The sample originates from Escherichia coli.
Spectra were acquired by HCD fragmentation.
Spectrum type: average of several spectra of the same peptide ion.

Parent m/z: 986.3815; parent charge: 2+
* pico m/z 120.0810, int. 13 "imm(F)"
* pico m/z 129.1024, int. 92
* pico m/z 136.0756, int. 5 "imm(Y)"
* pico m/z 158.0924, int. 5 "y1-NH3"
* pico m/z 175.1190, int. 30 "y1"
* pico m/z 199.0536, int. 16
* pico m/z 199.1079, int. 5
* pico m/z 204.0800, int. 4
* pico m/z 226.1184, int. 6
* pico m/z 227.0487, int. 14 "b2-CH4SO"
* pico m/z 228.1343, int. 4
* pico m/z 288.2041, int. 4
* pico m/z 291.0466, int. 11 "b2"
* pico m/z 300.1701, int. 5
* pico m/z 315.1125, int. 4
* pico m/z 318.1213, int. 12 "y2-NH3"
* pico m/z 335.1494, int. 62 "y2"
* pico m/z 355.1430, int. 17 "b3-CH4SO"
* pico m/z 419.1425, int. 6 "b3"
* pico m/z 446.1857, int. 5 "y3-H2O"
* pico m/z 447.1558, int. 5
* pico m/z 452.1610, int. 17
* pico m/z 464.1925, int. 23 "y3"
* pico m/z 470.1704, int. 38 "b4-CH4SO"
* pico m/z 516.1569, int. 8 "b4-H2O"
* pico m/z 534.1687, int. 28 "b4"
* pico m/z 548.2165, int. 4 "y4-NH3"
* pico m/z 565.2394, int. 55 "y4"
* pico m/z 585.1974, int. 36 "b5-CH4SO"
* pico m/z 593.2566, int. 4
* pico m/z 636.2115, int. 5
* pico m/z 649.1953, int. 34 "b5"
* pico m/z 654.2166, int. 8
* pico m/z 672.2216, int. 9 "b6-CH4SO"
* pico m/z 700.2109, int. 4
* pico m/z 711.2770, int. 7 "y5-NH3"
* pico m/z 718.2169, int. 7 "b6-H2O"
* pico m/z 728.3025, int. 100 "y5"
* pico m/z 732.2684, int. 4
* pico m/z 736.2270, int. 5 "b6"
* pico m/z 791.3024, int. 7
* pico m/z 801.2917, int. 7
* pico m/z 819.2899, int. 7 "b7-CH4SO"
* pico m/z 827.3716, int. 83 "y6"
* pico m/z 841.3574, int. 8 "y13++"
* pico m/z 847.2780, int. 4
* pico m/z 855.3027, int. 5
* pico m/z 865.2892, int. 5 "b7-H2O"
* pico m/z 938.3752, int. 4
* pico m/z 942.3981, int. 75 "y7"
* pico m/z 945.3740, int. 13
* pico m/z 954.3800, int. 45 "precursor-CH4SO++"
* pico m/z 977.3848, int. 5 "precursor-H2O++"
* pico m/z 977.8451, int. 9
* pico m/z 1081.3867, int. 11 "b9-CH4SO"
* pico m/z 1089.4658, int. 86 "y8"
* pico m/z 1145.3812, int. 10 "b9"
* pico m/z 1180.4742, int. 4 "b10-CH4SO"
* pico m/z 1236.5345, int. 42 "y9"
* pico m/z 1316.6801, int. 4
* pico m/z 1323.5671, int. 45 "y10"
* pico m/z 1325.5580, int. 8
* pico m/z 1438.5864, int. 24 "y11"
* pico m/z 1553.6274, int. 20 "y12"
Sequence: C[+39.9949]M[+15.9949]KDDSFFDVYTEC[+57.0215]R
Probability correct: 99%
PTMs: cyclised carbamidomethylation on C1, oxidation on M2 and carbamidomethylation on C14; Calculated monoisotopic mass: 1970.7485 Da; Source protein: Tryptophanase (tnaA, P0A853); Organism: Escherichia coli; Residues whose order the peaks leave open: C1-M2